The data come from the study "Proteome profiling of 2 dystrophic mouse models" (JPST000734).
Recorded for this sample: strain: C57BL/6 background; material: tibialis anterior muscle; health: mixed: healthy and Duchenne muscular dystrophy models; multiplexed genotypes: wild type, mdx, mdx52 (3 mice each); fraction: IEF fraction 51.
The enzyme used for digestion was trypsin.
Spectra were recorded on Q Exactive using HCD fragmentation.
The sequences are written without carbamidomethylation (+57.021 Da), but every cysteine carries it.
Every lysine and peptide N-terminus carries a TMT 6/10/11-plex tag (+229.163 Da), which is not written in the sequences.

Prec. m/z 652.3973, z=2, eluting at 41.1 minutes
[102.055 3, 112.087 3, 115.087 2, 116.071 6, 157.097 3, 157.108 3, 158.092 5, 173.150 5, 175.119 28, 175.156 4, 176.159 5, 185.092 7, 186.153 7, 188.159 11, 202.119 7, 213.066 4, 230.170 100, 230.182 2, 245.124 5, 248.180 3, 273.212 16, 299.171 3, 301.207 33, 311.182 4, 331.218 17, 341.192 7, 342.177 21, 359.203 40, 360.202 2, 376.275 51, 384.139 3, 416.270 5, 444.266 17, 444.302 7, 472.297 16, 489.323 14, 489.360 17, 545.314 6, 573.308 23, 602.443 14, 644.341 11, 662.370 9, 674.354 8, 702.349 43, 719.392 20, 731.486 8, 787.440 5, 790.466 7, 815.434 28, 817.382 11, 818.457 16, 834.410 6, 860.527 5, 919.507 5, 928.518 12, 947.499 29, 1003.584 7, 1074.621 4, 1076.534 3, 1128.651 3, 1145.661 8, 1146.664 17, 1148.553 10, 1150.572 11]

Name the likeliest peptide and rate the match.
AE(+14.02)EELIK (probable, 90%)

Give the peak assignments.
102.055 is Imm-E | 230.170 is cleaved tag | 273.212 is a1 | 301.207 is b1 | 376.275 is y1 | 416.270 is a2 | 444.266 is b2 | 489.360 is y2 | 545.314 is a3 | 573.308 is b3 | 602.443 is y3 | 674.354 is a4 | 702.349 is b4 | 731.486 is y4 | 787.440 is a5 | 815.434 is b5 | 860.527 is y5 | 928.518 is b6 | 1003.584 is y6